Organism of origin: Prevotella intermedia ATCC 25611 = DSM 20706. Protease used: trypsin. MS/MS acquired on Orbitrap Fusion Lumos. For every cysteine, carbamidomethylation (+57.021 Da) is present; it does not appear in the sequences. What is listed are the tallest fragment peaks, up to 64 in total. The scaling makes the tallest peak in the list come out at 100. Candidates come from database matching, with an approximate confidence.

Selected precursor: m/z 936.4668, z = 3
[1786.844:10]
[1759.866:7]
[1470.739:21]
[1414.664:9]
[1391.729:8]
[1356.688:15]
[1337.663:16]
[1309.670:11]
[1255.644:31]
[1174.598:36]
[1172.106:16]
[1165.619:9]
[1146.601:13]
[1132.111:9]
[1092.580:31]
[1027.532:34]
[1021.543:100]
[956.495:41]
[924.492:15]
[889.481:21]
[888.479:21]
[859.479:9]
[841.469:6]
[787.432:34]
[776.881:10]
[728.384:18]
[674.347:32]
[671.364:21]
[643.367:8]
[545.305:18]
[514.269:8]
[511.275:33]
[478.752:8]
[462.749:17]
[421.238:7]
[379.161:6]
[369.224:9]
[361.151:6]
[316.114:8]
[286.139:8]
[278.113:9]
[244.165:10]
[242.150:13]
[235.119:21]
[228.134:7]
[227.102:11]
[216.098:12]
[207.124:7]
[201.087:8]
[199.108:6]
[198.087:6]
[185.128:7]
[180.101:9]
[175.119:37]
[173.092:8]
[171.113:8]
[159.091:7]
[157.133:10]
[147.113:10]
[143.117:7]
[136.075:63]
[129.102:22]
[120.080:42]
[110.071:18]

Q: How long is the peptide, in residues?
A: Residues: 24.

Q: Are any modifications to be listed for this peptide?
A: The answer is no.

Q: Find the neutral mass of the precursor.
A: Take the m/z, subtract 1.00728, multiply what remains by 3, and you get 2806.379 Da.

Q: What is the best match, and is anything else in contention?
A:
#1 RWASGIGIDAFYNTYAPHIEQLER (very strong)

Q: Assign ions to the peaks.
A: H immonium at 110.071; F immonium at 120.080; Y immonium at 136.075; GI-CO internal at 143.117; W immonium at 159.091; GI internal at 171.113; y1 at 175.119; NT-H2O internal at 198.087; PH-CO internal at 207.124; NT internal at 216.098; GIG internal at 228.134; PH internal at 235.119; QL internal at 242.150; YN internal at 278.113; GID internal at 286.139; YNT-H2O internal at 361.151; YNT internal at 379.161; b8++ at 421.238; y7++ at 462.749; b9++ at 478.752; y8++ at 511.275; b10++ at 514.269; y4 at 545.305; a6 at 643.367; b6 at 671.364; y5 at 674.347; b7 at 728.384; b14++ at 776.881; y6 at 787.432; b8 at 841.469; y7 at 924.492; b9 at 956.495; y8 at 1021.543; b10 at 1027.532; y9 at 1092.580; a11 at 1146.601; b11 at 1174.598; y10 at 1255.644; a12 at 1309.670; b12 at 1337.663; y11 at 1356.688; y12 at 1470.739; b16 at 1786.844

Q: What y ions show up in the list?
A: y1, y4, y5, y6, y7, y8, y9, y10, y11 and y12.

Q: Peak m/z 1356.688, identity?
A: mz=1356.688; ion=y11; description=the last 11 residues (TYAPHIEQLER), charge 1+

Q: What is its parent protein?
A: Lipid A 3-O-deacylase (PIOMA14_II_0639, A0A0T7APU9), residues 314 to 337 (shared; other genes: 5).

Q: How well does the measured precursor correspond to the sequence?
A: The calculated value is m/z 936.4682, and the resulting error is -1.5 ppm.